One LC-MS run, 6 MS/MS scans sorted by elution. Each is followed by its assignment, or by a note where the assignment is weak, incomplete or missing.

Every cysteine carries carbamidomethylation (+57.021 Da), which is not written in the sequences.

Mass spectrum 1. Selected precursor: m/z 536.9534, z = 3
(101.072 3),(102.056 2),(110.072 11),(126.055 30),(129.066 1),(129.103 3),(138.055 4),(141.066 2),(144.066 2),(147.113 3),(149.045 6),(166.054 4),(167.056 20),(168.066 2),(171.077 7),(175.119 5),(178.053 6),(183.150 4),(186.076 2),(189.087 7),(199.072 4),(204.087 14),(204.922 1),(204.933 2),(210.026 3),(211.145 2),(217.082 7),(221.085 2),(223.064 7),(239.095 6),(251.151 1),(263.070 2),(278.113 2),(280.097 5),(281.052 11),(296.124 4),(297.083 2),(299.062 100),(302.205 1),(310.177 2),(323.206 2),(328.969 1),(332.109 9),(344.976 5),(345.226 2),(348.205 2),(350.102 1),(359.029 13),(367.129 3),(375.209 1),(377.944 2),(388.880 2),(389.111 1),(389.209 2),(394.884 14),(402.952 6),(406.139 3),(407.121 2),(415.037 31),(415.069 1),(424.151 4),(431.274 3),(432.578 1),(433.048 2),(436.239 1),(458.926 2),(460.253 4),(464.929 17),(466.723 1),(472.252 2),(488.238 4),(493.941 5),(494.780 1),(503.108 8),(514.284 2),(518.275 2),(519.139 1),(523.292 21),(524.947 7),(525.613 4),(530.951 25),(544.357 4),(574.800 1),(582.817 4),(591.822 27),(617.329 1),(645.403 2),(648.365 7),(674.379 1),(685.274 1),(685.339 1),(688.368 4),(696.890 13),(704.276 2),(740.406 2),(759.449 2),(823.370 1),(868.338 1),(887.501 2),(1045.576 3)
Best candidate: ESPLHGTQNTINK(+14.02)R
How sure: 0.90
Bond coverage: 12 of 13
Peak identities: 101.072 = imm Q, 102.056 = a1, 110.072 = imm H, 175.119 = y1, 189.087 = a2, 199.072 = b2-18, 217.082 = b2, 296.124 = b3-18, 323.206 = y5^2, 348.205 = internal-PLH, 431.274 = y3, 432.578 = y11^3, 464.929 = y12^3, 493.941 = y13^3, 494.780 = y8^2, 514.284 = y9-18^2, 523.292 = y9^2, 530.951 = prec-18^3, 544.357 = y4, 582.817 = y10-18^2, 591.822 = y10^2, 645.403 = y5, 648.365 = y11^2, 696.890 = y12^2, 740.406 = y13^2, 759.449 = y6, 887.501 = y7, 1045.576 = y9

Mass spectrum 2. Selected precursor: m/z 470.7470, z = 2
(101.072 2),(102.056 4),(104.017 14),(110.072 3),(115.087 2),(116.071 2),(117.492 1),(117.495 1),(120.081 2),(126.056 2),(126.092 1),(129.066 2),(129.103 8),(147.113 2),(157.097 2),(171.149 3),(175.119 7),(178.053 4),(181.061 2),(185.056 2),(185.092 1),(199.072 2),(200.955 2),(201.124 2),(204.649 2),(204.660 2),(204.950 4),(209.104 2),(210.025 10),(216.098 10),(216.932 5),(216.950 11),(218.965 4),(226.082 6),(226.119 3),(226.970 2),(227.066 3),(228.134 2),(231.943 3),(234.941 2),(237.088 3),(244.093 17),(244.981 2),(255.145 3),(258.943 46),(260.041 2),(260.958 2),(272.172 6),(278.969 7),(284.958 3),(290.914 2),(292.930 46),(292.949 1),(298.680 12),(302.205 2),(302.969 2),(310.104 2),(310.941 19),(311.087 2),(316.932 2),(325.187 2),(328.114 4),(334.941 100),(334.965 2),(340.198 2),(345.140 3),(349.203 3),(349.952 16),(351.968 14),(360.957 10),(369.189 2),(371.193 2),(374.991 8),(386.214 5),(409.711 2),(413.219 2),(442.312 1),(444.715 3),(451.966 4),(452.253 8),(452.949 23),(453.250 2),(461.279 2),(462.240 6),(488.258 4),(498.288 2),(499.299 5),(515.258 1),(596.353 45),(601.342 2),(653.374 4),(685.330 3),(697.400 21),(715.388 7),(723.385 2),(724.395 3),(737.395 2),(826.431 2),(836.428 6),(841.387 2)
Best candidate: NETPINPR
How sure: 0.99
Bond coverage: 6 of 7
Peak identities: 102.056 = imm E, 175.119 = y1, 216.098 = a2, 226.082 = b2-18, 227.066 = b2-17, 244.093 = b2, 255.145 = y2-17, 272.172 = y2, 298.680 = y5^2, 325.187 = internal-PIN, 328.114 = b3-17, 340.198 = y6-18^2, 345.140 = b3, 349.203 = y6^2, 369.189 = y3-17, 386.214 = y3, 499.299 = y4, 596.353 = y5, 697.400 = y6

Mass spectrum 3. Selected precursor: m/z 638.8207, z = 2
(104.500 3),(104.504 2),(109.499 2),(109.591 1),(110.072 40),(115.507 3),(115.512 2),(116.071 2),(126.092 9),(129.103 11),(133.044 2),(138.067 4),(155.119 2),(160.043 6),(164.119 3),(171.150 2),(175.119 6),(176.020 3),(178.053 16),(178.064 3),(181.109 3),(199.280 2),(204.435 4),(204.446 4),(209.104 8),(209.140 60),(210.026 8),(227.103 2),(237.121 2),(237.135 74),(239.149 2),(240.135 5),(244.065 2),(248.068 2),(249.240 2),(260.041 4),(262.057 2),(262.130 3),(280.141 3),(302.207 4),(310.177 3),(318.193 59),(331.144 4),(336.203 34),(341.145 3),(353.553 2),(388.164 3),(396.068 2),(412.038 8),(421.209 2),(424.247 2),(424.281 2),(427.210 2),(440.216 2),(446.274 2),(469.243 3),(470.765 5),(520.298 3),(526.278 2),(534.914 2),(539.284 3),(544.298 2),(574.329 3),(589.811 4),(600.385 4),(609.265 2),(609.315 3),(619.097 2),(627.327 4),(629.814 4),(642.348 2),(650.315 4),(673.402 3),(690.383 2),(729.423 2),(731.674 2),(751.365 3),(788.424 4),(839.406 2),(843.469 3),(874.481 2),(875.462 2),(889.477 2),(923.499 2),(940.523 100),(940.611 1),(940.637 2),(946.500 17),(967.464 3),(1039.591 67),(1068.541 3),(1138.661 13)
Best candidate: HAAFVTPDQKY
How sure: 0.85
Other contenders: other 0.15
Bond coverage: 7 of 10
Peak identities: 110.072 = imm H, 181.109 = a2, 209.104 = b2, 262.130 = b3-18, 280.141 = b3, 310.177 = y2, 421.209 = y3-17, 427.210 = b4, 526.278 = b5, 609.315 = b6-18, 627.327 = b6, 629.814 = prec-18^2, 650.315 = y5, 751.365 = y6, 839.406 = b8, 967.464 = b9, 1068.541 = y9

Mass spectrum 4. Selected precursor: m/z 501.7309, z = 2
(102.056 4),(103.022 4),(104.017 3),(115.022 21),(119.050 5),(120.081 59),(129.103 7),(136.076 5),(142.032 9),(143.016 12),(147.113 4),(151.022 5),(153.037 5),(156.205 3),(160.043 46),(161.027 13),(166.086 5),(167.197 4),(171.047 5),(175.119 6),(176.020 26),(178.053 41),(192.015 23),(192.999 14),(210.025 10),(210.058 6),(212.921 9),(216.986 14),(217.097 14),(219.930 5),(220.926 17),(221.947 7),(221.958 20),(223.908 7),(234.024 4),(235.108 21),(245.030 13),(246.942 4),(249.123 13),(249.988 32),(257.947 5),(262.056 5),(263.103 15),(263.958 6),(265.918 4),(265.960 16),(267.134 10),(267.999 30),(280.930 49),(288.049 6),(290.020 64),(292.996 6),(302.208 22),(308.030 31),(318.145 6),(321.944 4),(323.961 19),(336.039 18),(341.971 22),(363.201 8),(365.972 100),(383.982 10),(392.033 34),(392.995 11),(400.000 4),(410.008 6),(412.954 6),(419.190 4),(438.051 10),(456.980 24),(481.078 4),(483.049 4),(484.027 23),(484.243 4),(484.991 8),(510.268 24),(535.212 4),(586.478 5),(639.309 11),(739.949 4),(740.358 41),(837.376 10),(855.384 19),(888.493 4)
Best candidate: FDTEFTSR
How sure: 0.90
Bond coverage: 6 of 7
Peak identities: 102.056 = imm E, 120.081 = imm F, 175.119 = y1, 235.108 = a2, 263.103 = b2, 363.201 = y3, 419.190 = y7-18^2, 510.268 = y4, 639.309 = y5, 740.358 = y6, 837.376 = y7-18, 855.384 = y7

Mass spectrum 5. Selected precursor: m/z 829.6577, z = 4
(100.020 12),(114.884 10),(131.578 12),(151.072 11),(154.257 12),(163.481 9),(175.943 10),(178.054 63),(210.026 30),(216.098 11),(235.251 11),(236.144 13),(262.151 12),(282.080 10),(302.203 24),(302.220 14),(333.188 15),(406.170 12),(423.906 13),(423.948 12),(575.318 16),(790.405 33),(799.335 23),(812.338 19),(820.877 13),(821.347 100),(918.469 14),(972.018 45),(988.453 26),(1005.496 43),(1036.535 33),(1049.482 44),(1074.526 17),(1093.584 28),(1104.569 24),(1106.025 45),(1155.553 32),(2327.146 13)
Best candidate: STQEHQGM(+15.99)AGSLEGTTRPNVLVSQTNELASR isolated at M+1
How sure: 0.90
Bond coverage: 10 of 30
Peak identities: 131.578 = y2^2, 216.098 = internal-SQ, 262.151 = y2, 333.188 = y3, 575.318 = y5, 790.405 = y7, 918.469 = y8, 972.018 = y18^2, 1005.496 = y9, 1036.535 = y19^2, 1049.482 = b20^2, 1104.569 = y10, 1106.025 = b21^2, 1155.553 = b22^2

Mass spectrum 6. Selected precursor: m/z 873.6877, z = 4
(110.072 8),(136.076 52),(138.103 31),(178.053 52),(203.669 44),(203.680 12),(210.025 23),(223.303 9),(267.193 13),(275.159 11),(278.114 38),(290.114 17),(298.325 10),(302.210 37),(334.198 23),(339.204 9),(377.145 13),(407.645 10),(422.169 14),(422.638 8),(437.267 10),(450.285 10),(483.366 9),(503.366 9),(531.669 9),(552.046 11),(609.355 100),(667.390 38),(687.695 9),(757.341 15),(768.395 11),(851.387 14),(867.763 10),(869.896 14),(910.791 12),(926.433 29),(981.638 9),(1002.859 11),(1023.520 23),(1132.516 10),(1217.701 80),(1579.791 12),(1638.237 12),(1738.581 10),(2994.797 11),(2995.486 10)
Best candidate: GSYNPLQYQVAHCGQTAM(+15.99)HLPPTLAAPGQPLR isolated at M+2
How sure: 0.55
Other contenders: other 0.45
Peak identities: 110.072 = imm H, 136.076 = imm Y, 290.114 = b3-18, 334.198 = y6^2, 339.204 = internal-PLQ, 422.169 = b4, 609.355 = y12^2, 667.390 = y6, 910.791 = y25^3, 1023.520 = y28^3, 1217.701 = y12

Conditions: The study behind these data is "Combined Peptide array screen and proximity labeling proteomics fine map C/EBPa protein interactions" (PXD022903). Organism of origin: Homo sapiens. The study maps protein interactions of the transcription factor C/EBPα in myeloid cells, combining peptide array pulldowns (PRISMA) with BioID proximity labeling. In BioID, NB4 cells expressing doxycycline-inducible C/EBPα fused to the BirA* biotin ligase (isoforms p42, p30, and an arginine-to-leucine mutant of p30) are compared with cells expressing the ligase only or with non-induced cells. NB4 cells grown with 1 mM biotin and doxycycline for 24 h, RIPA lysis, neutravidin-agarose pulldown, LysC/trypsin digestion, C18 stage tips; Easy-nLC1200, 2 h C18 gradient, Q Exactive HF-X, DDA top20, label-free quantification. Conditions of this sample: strain: NB4; material: cells; extract: neutravidin pulldown of biotinylated proteins; method: BioID, label-free DDA, Q Exactive HF-X. Cleavage enzyme: trypsin. For these spectra the fragmentation method was HCD.